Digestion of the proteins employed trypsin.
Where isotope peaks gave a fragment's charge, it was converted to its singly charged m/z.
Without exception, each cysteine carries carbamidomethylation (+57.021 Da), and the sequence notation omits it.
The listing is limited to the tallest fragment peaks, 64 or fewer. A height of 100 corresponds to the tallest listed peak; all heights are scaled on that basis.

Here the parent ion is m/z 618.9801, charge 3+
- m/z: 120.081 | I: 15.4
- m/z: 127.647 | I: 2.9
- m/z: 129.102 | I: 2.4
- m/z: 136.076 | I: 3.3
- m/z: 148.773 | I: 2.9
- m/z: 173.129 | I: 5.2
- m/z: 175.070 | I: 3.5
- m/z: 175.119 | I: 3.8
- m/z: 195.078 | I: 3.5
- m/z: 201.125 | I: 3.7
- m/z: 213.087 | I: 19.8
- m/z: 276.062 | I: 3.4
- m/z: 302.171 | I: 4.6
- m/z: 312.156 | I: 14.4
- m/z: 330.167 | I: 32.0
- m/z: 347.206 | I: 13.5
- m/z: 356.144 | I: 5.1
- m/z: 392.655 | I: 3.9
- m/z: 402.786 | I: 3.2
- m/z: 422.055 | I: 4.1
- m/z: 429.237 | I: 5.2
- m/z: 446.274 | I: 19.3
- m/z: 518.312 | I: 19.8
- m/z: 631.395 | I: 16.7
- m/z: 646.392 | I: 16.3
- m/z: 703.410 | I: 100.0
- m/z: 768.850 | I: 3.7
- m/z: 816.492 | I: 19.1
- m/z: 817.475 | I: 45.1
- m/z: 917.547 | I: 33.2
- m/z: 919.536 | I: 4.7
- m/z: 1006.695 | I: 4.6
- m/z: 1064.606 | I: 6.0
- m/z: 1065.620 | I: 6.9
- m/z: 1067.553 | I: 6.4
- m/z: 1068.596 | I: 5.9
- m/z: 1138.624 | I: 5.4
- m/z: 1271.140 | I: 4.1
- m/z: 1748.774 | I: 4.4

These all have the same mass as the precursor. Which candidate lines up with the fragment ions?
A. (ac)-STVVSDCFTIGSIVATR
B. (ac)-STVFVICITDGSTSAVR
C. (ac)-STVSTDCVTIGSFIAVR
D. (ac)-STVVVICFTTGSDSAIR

(A)
Totals of matched b and y ions: 10 for A, 2 for B, 2 for C and 4 for D.

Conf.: 0.99
What each peak is:
  120.081 Imm-F
  173.129 internal TV-CO
  175.119 y1
  201.125 internal TV
  213.087 b2-H2O
  302.171 a3
  312.156 b3-H2O
  330.167 b3
  347.206 y3
  429.237 b4
  446.274 y4
  646.392 y6
  703.410 y7
  816.492 y8
  917.547 y9
  1064.606 y10